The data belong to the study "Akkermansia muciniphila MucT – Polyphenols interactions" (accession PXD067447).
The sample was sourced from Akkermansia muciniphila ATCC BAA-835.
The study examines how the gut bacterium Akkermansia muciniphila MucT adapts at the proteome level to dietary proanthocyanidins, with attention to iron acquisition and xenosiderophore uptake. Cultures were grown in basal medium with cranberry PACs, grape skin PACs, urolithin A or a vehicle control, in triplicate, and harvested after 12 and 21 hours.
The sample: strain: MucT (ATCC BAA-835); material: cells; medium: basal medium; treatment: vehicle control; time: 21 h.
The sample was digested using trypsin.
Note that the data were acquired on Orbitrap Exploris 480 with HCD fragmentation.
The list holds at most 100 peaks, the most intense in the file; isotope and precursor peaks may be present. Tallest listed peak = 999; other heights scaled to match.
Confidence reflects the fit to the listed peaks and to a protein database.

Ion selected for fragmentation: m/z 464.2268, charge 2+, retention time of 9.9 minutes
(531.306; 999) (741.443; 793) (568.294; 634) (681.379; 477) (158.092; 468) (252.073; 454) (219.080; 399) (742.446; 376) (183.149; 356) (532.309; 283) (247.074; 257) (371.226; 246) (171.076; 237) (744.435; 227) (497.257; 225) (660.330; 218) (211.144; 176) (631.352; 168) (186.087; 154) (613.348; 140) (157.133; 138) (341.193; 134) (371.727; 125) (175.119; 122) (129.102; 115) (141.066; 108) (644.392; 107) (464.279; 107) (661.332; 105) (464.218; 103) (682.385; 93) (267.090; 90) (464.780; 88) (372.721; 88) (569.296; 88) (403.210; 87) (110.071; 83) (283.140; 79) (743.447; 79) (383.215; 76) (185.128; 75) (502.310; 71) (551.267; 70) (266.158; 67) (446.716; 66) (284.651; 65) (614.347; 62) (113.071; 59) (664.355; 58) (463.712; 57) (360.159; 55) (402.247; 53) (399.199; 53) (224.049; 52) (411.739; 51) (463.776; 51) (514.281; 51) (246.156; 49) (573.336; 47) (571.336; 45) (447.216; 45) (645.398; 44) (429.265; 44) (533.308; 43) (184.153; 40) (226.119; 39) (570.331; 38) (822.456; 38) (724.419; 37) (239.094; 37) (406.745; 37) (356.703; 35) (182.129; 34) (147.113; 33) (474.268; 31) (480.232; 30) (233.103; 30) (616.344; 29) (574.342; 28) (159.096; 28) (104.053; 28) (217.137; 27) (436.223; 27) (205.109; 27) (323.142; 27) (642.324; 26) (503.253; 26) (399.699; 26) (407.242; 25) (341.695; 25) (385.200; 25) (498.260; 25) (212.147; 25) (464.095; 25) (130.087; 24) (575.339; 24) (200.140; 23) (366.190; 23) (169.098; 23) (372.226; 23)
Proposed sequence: DMLANHAR - 99%
PTMs: none; Molecular formula: C37H62N14O12S; Monoisotopic mass: 926.4392 Da; Precursor mass error: -0.2 ppm; Share of listed intensity explained: 30%; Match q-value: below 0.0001; Protein: Uncharacterized protein (Amuc_2112, B2UPP3); Organism: Akkermansia muciniphila
Explained peaks: {"568.294": "y5", "681.379": "y6", "158.092": "y1-NH3", "219.080": "a2", "247.074": "b2", "497.257": "y4", "341.193": "y6 2+", "175.119": "y1", "682.385": "y6 M+1", "569.296": "y5 M+1", "110.071": "immonium H", "383.215": "y3", "551.267": "y5-NH3", "284.651": "y5 2+", "664.355": "y6-NH3", "360.159": "b3", "246.156": "y2", "480.232": "y4-NH3", "159.096": "y1-NH3 M+1", "104.053": "immonium M", "341.695": "y6 2+ M+1", "498.260": "y4 M+1", "366.190": "y3-NH3"}
Probably co-isolated: NAPLPMRK (2+), giving y1 147.113, b2 186.087, b3 283.140, y4 531.306, y5 644.392, y6 741.443